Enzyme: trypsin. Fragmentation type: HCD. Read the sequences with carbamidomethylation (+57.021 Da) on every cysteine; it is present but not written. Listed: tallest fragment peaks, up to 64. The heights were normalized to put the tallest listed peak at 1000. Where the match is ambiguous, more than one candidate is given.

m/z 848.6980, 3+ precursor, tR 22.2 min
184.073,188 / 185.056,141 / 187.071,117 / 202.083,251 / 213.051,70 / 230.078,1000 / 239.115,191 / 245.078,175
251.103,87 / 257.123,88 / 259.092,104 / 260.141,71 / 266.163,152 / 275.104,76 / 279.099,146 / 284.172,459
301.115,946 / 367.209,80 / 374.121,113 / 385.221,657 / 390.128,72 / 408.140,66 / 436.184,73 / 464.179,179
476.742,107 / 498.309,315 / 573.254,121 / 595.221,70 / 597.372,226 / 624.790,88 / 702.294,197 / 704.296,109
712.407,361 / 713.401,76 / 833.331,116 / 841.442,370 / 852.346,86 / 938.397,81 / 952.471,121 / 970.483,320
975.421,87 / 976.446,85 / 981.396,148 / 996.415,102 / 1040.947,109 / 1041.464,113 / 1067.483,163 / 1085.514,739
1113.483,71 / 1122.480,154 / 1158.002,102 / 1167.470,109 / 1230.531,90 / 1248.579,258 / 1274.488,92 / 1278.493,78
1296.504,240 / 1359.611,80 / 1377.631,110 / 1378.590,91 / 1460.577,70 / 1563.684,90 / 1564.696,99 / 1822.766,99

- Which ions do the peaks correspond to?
  y2 +HK 284.172, y3 +T 385.221, y4 +I 498.309, y5 +V 597.372, y6 +D 712.407, y7 +E 841.442, y8 +E 970.483, y9 +D 1085.514, y10 +Y 1248.579, y10++ 624.790, y11 +E 1377.631, y13 +GE 1563.684, y16++ +KEE 975.421, y17++ +M 1040.947, y18++ +Y 1122.480, y19++ +A 1158.002, b2 +ND 230.078, b3 +A 301.115, b4 +Y 464.179, b5 +M 595.221, b7 +KE 852.346, b8 +E 981.396, b10 +GE 1167.470, b11 +E 1296.504, y2-H2O 266.163, y3-H2O 367.209, y8-H2O 952.471, y8-H2O++ 476.742, y9-H2O 1067.483, y11-H2O 1359.611, y18-H2O++ 1113.483, b2-NH3 213.051, b11-H2O 1278.493, a2 202.083, a4 436.184, DA internal 187.071, TH internal 239.115, DE internal 245.078, YD-CO internal 251.103, EE internal 259.092, MK internal 260.141, YD internal 279.099, DEE internal 374.121, EYD-H2O internal 390.128, EYD internal 408.140, y13 isotope 1564.696

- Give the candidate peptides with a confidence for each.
  - NDAYMKEEGEEYDEEDVITHK - 99%